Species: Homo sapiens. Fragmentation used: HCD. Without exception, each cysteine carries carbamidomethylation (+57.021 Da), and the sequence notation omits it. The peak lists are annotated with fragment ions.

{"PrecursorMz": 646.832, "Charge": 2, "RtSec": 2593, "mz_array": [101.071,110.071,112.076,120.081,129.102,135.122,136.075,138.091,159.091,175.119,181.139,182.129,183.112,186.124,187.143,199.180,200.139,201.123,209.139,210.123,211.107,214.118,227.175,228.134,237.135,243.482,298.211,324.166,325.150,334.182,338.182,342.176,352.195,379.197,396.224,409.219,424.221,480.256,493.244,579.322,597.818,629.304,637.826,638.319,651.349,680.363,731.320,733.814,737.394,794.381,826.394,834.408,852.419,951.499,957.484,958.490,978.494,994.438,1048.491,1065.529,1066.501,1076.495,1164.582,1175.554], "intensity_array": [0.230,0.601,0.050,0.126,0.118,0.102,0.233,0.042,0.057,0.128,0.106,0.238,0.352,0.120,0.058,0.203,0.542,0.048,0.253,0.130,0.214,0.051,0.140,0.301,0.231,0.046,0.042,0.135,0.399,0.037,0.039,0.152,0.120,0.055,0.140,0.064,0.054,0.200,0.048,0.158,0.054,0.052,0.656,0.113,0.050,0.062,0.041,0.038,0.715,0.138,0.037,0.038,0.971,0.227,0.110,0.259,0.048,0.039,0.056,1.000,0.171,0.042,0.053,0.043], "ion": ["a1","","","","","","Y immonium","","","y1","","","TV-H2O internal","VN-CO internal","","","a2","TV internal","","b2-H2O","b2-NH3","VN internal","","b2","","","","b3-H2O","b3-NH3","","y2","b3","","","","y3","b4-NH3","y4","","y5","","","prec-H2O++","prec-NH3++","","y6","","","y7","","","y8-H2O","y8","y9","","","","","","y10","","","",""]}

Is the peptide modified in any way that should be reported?
No.

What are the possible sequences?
{"QVNVDGTVAAYR": "99%"}

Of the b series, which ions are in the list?
b2 and b3.